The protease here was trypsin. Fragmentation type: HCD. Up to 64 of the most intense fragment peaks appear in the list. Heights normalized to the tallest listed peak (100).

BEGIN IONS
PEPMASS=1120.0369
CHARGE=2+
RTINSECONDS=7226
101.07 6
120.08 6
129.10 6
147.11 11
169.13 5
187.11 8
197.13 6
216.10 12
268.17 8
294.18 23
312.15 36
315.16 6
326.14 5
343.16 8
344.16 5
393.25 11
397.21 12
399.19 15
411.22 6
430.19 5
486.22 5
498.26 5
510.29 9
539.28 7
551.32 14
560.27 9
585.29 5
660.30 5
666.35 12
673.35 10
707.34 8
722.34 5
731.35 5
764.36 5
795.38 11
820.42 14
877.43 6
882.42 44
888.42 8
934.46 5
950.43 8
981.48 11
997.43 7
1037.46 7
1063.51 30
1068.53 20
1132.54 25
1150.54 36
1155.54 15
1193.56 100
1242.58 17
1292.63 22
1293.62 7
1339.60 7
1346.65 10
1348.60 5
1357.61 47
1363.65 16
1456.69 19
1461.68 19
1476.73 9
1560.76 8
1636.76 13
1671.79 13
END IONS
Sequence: SSITDVC(cam)LAVPVWYSEEQR
Match confidence: probable, 90%
Chemical formula: C98H151N25O33S | Precursor mass error: -1.5 ppm | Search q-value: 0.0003 | Precursor neutral mass: 2238.059 Da
Interpreted peaks: y7+ (997.43) | y11+ (1363.65) | y12+ (1476.73) | y13+ (1636.76) | imm(Q) (101.07)
Probable second peptide in the scan: IPAVEYFGGESPVDVQSQVDSSSVSEDSAVFK (3+), giving y1+ (147.11) | y3+ (393.25) | y5+ (551.32) | y7+ (795.38) | b8+ (877.43) | y8+ (882.42) | b9+ (934.46) | y9+ (981.48) | b11+ (1150.54) | y11+ (1155.54) | b13+ (1346.65) | b14+ (1461.68)